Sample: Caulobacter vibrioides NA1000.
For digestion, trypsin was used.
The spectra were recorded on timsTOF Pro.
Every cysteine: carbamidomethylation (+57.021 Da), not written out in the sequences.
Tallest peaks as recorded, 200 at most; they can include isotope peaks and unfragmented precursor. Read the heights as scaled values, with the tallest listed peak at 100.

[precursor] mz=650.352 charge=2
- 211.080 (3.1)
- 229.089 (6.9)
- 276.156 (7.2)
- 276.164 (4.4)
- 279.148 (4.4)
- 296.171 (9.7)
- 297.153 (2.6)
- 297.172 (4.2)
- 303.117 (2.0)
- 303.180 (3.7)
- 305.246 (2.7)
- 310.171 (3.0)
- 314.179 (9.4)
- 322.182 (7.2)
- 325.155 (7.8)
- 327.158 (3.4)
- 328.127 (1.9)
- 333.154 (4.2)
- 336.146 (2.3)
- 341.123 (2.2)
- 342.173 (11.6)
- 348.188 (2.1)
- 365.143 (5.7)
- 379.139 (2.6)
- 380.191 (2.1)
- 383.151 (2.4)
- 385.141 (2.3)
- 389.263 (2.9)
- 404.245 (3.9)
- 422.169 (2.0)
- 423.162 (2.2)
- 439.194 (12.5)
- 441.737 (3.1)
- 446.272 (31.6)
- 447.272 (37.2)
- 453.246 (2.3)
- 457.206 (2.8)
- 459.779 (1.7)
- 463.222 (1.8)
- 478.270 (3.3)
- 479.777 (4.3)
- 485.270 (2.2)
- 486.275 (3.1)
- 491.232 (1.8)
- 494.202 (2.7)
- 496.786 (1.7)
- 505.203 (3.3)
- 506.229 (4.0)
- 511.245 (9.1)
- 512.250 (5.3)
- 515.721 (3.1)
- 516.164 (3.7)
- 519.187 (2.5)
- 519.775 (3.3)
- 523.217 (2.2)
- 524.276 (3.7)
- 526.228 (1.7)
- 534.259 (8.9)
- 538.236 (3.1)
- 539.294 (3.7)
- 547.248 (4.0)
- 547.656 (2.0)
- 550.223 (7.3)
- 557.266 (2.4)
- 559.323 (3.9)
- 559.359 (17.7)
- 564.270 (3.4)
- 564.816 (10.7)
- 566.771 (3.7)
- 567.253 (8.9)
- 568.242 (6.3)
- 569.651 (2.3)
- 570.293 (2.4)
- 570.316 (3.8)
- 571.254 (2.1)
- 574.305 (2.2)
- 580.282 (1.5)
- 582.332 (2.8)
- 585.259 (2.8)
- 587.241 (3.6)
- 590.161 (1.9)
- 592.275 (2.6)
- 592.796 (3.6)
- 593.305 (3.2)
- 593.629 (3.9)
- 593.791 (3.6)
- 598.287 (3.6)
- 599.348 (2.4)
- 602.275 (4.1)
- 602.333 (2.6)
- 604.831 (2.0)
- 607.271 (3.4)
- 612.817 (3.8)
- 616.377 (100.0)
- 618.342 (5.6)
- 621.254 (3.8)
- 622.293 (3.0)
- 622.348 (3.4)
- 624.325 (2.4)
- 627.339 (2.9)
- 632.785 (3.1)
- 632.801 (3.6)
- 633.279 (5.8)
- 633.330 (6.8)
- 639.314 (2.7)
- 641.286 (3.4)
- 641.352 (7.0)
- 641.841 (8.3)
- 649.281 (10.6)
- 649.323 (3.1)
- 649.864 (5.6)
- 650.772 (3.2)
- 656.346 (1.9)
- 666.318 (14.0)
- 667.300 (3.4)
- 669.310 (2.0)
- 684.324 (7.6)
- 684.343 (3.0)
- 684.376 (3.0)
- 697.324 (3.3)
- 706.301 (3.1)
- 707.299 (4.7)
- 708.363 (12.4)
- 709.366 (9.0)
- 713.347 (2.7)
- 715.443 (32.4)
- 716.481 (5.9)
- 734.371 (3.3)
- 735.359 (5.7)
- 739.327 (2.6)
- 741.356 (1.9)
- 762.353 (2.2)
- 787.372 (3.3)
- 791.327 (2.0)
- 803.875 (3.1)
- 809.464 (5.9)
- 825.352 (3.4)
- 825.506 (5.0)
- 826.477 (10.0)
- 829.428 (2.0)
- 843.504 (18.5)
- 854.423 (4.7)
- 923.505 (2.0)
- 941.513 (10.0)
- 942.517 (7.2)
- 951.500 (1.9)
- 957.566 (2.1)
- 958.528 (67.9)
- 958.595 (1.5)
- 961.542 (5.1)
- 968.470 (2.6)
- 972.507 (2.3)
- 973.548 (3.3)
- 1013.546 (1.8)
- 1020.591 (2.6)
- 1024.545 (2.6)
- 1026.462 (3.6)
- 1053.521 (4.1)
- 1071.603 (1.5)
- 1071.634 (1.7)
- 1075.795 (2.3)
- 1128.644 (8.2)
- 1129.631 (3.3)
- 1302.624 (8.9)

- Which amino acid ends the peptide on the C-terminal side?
  R (arginine).

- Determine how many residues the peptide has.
  Its length is 13 residues.

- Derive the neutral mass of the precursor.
  1298.689 Da, which is the difference m/z − 1.00728 multiplied by 2.

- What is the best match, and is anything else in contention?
  GNGIDQVGIGLTR
Estimated confidence: 99%

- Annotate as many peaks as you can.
  211.080 = b3-H2O | 229.089 = b3 | 276.164 = y2 | 314.179 = a4 | 325.155 = b4-NH3 | 342.173 = b4 | 439.194 = b5-H2O | 446.272 = y4 | 457.206 = b5 | 479.777 = y9++ | 557.266 = a6 | 559.359 = y5 | 564.816 = y11++ | 567.253 = b6-H2O | 568.242 = b6-NH3 | 585.259 = b6 | 599.348 = y6-NH3 | 616.377 = y6 | 641.352 = precursor-H2O++ | 641.841 = precursor-NH3++ | 666.318 = b7-H2O | 667.300 = b7-NH3 | 684.324 = b7 | 715.443 = y7 | 741.356 = b8 | 825.506 = y8-H2O | 826.477 = y8-NH3 | 843.504 = y8 | 854.423 = b9 | 941.513 = y9-NH3 | 942.517 = y9-NH3 isotope | 958.528 = y9 | 1024.545 = b11 | 1071.603 = y10 | 1128.644 = y11

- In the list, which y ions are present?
  y2, y4, y5, y6, y7, y8, y9, y10 and y11.

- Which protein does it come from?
  Cation/multidrug efflux pump, AcrB family (acrB3, A0A0H3C7I8), residues 275 to 287.

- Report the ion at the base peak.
  The signal at m/z 616.377 corresponds to y6, namely the last 6 residues (GIGLTR), charge 1+.